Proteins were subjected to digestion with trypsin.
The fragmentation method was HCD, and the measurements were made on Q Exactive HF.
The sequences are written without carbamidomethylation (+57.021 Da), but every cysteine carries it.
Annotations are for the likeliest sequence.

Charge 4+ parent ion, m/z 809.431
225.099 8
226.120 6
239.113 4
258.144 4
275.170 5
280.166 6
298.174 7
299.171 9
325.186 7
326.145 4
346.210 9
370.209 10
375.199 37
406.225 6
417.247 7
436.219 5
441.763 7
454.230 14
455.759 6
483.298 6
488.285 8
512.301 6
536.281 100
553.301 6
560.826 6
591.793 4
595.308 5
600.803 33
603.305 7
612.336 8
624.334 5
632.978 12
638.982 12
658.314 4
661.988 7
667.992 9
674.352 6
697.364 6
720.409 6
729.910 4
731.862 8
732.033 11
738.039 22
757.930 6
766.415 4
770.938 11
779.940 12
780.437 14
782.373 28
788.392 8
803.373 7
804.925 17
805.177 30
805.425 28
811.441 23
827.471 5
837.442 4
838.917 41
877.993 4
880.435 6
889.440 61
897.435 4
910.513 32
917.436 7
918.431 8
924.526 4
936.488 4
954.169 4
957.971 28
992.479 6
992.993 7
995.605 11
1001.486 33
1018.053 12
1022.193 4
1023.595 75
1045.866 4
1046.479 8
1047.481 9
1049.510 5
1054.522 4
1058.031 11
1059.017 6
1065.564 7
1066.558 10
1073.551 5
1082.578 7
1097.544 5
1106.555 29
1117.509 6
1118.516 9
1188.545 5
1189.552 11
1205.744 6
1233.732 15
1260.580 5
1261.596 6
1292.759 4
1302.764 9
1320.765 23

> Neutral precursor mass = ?
3233.695 Da, where the mass equals 4 times (m/z − 1.00728).

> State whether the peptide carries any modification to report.
No reportable modification.

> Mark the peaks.
m/z 225.099: SH internal
m/z 239.113: HT internal
m/z 280.166: PLS-H2O internal
m/z 298.174: PLS internal
m/z 326.145: SHT internal
m/z 370.209: b4
m/z 375.199: y3
m/z 406.225: b8 2+
m/z 455.759: b9 2+
m/z 483.298: b5
m/z 512.301: b10 2+
m/z 536.281: y9 2+
m/z 560.826: b11 2+
m/z 591.793: y10-H2O 2+
m/z 600.803: y10 2+
m/z 638.982: y16 3+
m/z 658.314: y11 2+
m/z 667.992: y17 3+
m/z 697.364: PRQVTD internal
m/z 720.409: b14-H2O 2+
m/z 738.039: y19 3+
m/z 770.938: b15-H2O 2+
m/z 779.940: b15 2+
m/z 780.437: b15 2+ M+1
m/z 782.373: y13 2+
m/z 804.925: p-H2O 4+
m/z 805.177: p-NH3 4+
m/z 805.425: p-NH3 4+ M+1
m/z 811.441: b8
m/z 827.471: b16-H2O 2+
m/z 838.917: y14 2+
m/z 877.993: b17-H2O 2+
m/z 880.435: y15-H2O 2+
m/z 889.440: y15 2+
m/z 910.513: b9
m/z 954.169: b26 3+
m/z 957.971: y16 2+
m/z 992.479: y17-H2O 2+
m/z 995.605: a10
m/z 1001.486: y17 2+
m/z 1018.053: b19 2+
m/z 1022.193: y27 3+
m/z 1023.595: b10
m/z 1049.510: y18-NH3 2+
m/z 1054.522: y9-NH3
m/z 1058.031: y18 2+
m/z 1082.578: b20 2+
m/z 1097.544: y19-H2O 2+
m/z 1106.555: y19 2+
m/z 1205.744: a12
m/z 1233.732: b12
m/z 1302.764: b13-H2O
m/z 1320.765: b13

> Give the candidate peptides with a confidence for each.
1) VAAQLRGDVLPLSHTITFDEPRQVTDAER | 98%
Likely co-fragmented peptide: LANALEPGAVEVAAAEENADAAAQK (3+), giving y2 275.170, b3 299.171, y3 346.210, y4 417.247, y5 488.285, b6 612.336, b8 766.415, y8 788.392, b9 837.442, y9 917.436, y10 1046.479, b11 1065.564, y11 1117.509, y12 1188.545